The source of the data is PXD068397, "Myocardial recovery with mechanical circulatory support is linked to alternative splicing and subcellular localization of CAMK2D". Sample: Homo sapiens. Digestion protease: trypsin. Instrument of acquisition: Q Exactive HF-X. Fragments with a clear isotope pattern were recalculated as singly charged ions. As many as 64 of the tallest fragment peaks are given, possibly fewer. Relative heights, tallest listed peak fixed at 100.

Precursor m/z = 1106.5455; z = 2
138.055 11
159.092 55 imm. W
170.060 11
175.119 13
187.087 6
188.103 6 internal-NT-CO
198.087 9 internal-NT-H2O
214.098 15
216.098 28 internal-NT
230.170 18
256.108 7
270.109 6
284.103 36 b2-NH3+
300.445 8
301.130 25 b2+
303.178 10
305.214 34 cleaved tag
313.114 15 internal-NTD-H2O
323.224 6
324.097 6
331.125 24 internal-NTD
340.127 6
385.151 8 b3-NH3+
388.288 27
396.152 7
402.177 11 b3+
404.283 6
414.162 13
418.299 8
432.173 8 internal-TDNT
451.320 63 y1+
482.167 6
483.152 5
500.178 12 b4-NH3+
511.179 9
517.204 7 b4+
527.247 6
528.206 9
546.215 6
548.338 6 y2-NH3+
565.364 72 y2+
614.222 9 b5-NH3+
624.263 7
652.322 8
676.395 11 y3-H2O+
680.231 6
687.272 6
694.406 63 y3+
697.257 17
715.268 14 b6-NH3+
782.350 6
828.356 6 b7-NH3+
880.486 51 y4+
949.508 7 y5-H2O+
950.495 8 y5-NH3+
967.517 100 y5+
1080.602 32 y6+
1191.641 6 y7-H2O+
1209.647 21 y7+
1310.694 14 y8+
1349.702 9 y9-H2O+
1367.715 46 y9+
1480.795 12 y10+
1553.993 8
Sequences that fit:
* WNTDNTLGTEISWENK(tmtpro) (0.99)
Calculated monoisotopic mass: 2211.0769 Da
Error: -0.2 ppm
Cleavages seen: 13 of 15
Source protein: Non-selective voltage-gated ion channel VDAC3 (VDAC3, Q9Y277)
Observed mass: 2211.076 Da
Stretches of unproven order: W1-N2, N5-T6